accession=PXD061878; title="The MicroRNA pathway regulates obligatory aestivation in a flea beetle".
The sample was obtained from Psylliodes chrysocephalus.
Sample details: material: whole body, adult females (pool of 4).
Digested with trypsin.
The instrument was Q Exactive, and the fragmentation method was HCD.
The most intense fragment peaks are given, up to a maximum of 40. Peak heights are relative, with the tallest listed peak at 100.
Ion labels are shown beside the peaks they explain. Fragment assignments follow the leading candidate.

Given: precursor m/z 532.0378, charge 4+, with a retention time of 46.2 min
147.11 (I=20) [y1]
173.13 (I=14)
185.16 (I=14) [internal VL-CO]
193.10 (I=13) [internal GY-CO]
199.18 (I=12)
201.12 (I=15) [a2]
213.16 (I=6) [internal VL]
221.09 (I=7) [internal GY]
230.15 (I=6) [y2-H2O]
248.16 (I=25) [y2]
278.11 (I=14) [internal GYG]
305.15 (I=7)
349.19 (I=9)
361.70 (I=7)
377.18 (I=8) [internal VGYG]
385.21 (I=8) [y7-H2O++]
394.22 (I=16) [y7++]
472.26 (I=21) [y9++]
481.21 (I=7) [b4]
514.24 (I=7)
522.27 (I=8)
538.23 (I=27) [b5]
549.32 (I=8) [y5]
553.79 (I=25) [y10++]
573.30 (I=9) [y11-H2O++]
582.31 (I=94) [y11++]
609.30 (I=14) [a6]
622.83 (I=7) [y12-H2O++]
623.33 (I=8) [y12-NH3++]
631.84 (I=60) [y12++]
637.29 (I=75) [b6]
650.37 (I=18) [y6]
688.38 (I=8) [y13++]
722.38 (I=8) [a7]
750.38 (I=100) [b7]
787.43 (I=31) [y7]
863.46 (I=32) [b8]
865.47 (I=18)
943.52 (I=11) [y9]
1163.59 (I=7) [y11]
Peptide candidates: {"DLDHGVLIVGYGVHTTSITK": "99%"}
Modifications: none; Elemental formula: C95H153N25O30; Mass error: +0.3 ppm; Share of listed intensity explained: 90%; Bonds covered: 13 of 19; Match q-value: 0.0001; Taxon: Psylliodes chrysocephalus; Neutral mass: 2124.122 Da; Order taken from the database: D1-H4, G12-V13, T16-I18